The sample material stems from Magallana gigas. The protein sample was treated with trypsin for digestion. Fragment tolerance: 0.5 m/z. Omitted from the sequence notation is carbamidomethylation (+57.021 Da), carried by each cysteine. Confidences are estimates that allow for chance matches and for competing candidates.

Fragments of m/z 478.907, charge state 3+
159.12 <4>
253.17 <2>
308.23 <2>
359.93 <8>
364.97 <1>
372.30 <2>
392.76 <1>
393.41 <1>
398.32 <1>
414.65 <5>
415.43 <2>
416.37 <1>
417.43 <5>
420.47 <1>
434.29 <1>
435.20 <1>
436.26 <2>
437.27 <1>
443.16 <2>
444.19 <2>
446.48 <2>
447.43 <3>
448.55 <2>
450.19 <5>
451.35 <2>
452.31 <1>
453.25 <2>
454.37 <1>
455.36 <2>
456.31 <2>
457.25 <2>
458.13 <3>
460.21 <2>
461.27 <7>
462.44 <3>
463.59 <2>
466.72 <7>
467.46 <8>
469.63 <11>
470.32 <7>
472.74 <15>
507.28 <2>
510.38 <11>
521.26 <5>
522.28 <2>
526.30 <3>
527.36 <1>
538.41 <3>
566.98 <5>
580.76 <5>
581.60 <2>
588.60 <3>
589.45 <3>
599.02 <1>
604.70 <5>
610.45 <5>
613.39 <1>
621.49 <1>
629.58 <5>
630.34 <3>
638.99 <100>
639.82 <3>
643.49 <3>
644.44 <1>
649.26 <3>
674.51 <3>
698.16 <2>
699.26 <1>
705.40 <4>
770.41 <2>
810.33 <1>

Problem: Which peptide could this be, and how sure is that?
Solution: SAGSIPGEGSTSEKK (99%)

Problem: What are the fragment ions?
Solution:
| m/z | ion |
|---|---|
| 510.38 | y10^2 |
| 566.98 | y11^2 |
| 610.45 | y12^2 |
| 638.99 | y13^2 |
| 674.51 | y14^2 |
| 159.12 | b2 |
| 472.74 | b11^2 |
| 580.76 | b13^2 |

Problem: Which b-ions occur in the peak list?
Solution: b2, b11 and b13.

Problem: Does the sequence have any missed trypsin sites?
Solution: Yes, 1: after K14.

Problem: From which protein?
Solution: RHD domain-containing protein (A0A8W8IF18), residues 155 to 169 (not unique: other genes encoding it, 6).

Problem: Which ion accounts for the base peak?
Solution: Ion y13^2 is the peak at m/z 638.99: the last 13 residues (GSIPGEGSTSEKK), charge 2+.